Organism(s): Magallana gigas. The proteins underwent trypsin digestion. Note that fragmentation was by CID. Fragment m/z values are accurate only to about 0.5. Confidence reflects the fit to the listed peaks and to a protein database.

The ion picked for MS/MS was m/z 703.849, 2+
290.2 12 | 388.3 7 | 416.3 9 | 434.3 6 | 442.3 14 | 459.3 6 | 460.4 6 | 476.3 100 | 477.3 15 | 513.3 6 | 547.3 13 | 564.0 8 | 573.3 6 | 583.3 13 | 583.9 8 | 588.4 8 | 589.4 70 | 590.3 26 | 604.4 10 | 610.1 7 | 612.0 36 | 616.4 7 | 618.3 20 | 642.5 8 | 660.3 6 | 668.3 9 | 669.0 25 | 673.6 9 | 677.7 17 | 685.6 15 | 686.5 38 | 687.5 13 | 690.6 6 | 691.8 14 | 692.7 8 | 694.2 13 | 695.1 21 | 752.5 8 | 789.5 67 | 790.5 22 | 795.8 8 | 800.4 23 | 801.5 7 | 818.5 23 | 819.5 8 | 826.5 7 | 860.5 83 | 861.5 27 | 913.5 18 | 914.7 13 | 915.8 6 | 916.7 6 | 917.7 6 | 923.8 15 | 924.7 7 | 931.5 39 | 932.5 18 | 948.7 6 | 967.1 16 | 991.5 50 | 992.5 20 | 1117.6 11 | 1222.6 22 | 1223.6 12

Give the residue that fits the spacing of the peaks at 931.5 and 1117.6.
gap=186.1; residue=tryptophan (W); residue mass=186.1

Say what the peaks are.
y2: 290.2
a4: 388.3
b4: 416.3
y3-NH3: 459.3
y3: 476.3
y3 M+1: 477.3
b5: 547.3
y9^2+: 583.3
y4: 589.4
y4 M+1: 590.3
y10^2+: 612.0
b6: 618.3
y11^2+: 668.3
precursor-H2O^2+: 695.1
y6: 789.5
y6 M+1: 790.5
b8-H2O: 800.4
b8: 818.5
b8 M+1: 819.5
y7: 860.5
y7 M+1: 861.5
b9-H2O: 913.5
b9-H2O M+1: 914.7
b9: 931.5
b9 M+1: 932.5
y8: 991.5
y8 M+1: 992.5
b10: 1117.6
y10: 1222.6
y10 M+1: 1223.6

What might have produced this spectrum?
ALGC(+71.04)MASLIWDR (prob. 90%)

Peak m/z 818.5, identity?
The signal at m/z 818.5 is annotated b8: the first 8 residues (ALGCMASL), charge 1+.

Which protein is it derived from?
Citrate synthase (A0A8W8MWR9), residues 431 to 442 (other genes whose proteins hold it: 5).

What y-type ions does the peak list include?
y2, y3, y4, y6, y7, y8, y9, y10 and y11.

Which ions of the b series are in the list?
b4, b5, b6, b8, b9 and b10.